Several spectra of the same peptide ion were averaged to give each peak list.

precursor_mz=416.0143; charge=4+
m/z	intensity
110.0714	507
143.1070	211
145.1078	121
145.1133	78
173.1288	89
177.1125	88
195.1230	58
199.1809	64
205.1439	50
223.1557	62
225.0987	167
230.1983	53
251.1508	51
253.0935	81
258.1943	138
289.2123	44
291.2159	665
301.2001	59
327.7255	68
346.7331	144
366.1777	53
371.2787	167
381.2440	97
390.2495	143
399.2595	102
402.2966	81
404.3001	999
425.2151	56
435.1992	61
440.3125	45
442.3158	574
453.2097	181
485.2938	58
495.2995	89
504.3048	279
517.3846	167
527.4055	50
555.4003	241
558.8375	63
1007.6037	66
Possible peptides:
1. [iTRAQ4plex]-LIALHSLDHILK[iTRAQ4plex] (very strong)
Calculated monoisotopic mass: 1660.0279 Da; Backbone bonds with an ion: 10 of 11; Residues the ladder does not order: L7-D8
Identified fragments: immonium H (110.07), whole tag (145.11), int LH-28 (223.16), int HS (225.10), a1 (230.20), int LH (251.15), int DH (253.09), b1 (258.19), y1 (291.22), y4^2 (327.73), b5^2 (346.73), int LDH (366.18), b2 (371.28), b6-18^2 (381.24), b6^2 (390.25), y2 (404.30), b3 (442.32), int HSLD (453.21), y7^2 (485.29), b8-18^2 (495.30), b8^2 (504.30), y3 (517.38), a4 (527.41), b4 (555.40), b8 (1007.60)

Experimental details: The sample was prepared from Plasmodium falciparum. The method of fragmentation was HCD.